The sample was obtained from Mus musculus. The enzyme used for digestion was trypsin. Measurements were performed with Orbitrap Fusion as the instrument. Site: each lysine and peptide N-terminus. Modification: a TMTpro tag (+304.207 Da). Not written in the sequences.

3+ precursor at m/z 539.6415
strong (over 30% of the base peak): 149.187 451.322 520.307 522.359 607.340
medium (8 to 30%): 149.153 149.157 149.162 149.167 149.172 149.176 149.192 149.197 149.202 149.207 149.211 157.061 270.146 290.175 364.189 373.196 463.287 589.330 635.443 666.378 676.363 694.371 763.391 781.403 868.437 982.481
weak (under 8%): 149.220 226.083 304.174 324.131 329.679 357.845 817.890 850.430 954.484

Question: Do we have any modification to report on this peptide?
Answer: No modifications to list.

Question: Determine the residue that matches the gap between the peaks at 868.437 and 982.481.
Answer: Subtraction gives 114.044, which matches the residue mass of asparagine (N) (114.043).

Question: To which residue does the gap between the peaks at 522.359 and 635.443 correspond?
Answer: Taking the difference yields 113.084, in agreement with leucine or isoleucine (L/I), residue mass 113.084.

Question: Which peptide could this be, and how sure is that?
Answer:
1. GTGSSSSNLAK [99%]

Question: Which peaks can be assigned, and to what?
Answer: 451.322 is y1, 522.359 is y2, 635.443 is y3, 463.287 is b2, 520.307 is b3, 607.340 is b4, 694.371 is b5, 781.403 is b6, 868.437 is b7, 982.481 is b8, 589.330 is b4-H2O, 676.363 is b5-H2O, 763.391 is b6-H2O, 850.430 is b7-H2O, 666.378 is a5, 954.484 is a8

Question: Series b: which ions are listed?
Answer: b2, b3, b4, b5, b6, b7 and b8.

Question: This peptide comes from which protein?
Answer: RIKEN cDNA D430041D05 gene (D430041D05Rik, A0A2R8VKG2), residues 918 to 928 (other genes whose proteins hold it: 1).

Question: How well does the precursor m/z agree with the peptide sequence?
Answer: With a calculated m/z of 539.6415, the error comes to 0.0 ppm.